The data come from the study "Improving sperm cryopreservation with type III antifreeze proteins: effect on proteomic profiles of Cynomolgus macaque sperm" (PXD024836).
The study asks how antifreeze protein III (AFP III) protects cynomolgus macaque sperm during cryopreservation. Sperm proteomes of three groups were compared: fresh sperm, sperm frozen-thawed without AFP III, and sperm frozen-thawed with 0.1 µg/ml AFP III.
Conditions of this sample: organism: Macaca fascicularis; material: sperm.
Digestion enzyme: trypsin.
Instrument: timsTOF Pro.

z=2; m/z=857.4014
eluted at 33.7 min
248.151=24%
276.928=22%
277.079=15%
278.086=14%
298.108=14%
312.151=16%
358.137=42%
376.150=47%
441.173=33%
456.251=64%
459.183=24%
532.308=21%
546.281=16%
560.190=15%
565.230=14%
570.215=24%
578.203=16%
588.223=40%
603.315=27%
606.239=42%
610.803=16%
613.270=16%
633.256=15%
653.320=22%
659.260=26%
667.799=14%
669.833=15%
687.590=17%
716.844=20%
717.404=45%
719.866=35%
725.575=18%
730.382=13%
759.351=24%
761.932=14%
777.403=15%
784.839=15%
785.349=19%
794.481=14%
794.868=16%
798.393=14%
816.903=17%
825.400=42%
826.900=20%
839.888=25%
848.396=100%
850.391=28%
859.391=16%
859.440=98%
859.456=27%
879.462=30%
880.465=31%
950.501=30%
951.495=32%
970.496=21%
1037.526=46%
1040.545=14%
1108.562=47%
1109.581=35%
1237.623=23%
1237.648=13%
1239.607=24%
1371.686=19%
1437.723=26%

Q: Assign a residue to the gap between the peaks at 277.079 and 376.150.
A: With a residue mass of 99.068, valine (V) matches the gap of 99.071.

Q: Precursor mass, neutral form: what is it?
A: Neutral mass: 1712.788 Da; formula: (m/z − 1.00728) × 2.

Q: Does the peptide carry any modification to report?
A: Yes, record oxidation on M2.

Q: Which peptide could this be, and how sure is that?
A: EM(ox)VTEASAYLFHATK 99%

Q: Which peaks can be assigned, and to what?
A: 277.079 = b2+, 312.151 = b3-CH4SO+, 358.137 = b3-H2O+, 376.150 = b3+, 456.251 = y4+, 459.183 = b4-H2O+, 546.281 = y10-NH3++, 588.223 = b5-H2O+, 603.315 = y5+, 606.239 = b5+, 610.803 = y11-NH3++, 659.260 = b6-H2O+, 669.833 = y12++, 825.400 = prec-CH4SO++, 848.396 = prec-H2O++, 879.462 = y7+, 880.465 = y7+ iso1, 950.501 = y8+, 1037.526 = y9+, 1108.562 = y10+, 1237.623 = y11+, 1437.723 = y13+